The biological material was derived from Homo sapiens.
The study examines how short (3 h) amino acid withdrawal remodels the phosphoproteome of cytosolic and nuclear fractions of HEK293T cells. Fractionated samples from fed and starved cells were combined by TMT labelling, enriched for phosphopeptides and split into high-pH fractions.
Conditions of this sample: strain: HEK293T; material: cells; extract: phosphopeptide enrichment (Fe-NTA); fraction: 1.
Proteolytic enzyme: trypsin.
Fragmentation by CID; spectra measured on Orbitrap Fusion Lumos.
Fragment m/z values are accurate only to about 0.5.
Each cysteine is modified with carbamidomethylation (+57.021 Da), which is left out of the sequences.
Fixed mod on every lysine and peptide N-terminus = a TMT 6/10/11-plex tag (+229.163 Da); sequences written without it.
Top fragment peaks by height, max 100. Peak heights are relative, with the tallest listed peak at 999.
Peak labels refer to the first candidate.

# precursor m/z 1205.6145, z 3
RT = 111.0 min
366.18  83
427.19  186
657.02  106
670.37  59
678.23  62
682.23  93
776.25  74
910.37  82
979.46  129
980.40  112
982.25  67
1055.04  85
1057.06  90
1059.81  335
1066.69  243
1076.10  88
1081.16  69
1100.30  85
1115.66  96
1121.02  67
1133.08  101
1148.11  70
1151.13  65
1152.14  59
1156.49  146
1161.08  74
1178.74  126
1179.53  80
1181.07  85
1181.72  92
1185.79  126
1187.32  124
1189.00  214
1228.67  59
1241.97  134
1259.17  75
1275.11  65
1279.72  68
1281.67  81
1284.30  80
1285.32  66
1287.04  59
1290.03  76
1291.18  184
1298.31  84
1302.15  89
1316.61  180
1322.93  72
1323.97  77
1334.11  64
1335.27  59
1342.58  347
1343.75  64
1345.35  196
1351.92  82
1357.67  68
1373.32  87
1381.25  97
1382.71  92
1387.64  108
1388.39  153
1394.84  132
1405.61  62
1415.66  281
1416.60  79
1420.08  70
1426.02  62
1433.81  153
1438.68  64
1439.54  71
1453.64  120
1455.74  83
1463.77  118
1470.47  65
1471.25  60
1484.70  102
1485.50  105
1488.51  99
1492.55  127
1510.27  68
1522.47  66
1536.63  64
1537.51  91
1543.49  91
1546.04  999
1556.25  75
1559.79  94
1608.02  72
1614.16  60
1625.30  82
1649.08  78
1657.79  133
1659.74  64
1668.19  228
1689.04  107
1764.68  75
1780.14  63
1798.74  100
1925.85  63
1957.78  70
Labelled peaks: 682.23 (y6); 910.37 (y8); 1066.69 (y10); 1181.72 (y11); 1463.77 (y14); 979.46 (y19(2+)); 1259.17 (y25(2+)); 1546.04 (y32(2+)); 776.25 (b6); 1453.64 (b14); 1275.11 (b25(2+)); 1488.51 (y31-18(2+)); 427.19 (b3-98); 1559.79 (b16-98); 1657.79 (b16 or y34(2+))
Proposed peptide: AGS[Phospho]PPGPPGAGGQLGFPGVLQGPQDGVIDLTVGHR (90%)
Precursor mass error: -0.8 ppm | Explained intensity: 24% | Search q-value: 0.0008 | Protein match: Sine oculis-binding protein homolog (SOBP, A7XYQ1) | Location: 627-661 | Residues whose order the peaks leave open: A1-S3, P4-G6, P7-A10, G11-L14, G15-F16, P17-Q21, G22-Q24, G26-V27, I28-D29, L30-R35